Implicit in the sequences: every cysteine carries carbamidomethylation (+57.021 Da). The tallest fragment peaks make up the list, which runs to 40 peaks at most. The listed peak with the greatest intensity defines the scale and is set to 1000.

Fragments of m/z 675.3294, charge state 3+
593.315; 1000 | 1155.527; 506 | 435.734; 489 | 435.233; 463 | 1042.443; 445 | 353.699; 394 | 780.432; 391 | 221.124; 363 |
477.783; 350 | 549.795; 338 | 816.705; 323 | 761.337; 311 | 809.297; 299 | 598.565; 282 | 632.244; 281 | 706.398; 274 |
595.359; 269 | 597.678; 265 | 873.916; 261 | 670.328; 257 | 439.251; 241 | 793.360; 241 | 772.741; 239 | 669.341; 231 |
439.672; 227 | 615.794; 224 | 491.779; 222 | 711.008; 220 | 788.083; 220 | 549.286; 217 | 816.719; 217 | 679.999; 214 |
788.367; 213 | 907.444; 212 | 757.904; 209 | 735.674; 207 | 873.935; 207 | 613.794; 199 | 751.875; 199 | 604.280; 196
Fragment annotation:
y8	1042.44
y9 +I	1155.53
b5	593.32
b6 +L	706.40
b6^2+	353.70
b7^2+ +Y	435.23
b8^2+ +I	491.78
b9^2+ +D	549.29
b12^2+ +EYI	751.88
b14^2+ +ED	873.92
parent-H2O^3+	669.34
b7^2+ M+1	435.73
Ranking:
1. GRIEHLYIDEYIEDMK | fairly confident, 90%
Elemental formula: C90H138N22O29S
Calculated monoisotopic mass: 2022.9721 Da
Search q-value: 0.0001
Species: Candidatus Lokiarchaeum
Observed mass: 2022.966 Da
Order not shown by the fragments: G1-H5, E10-I12, E13-D14, M15-K16

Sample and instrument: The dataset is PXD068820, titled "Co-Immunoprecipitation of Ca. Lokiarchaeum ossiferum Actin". Taxon: Candidatus Lokiarchaeum ossiferum. The sample: material: formaldehyde-crosslinked cell lysate; treatment: anti-Lokiactin antibody pull-down; extract: immunoprecipitation, on-bead digest. Digestion: trypsin. Acquired on timsTOF HT.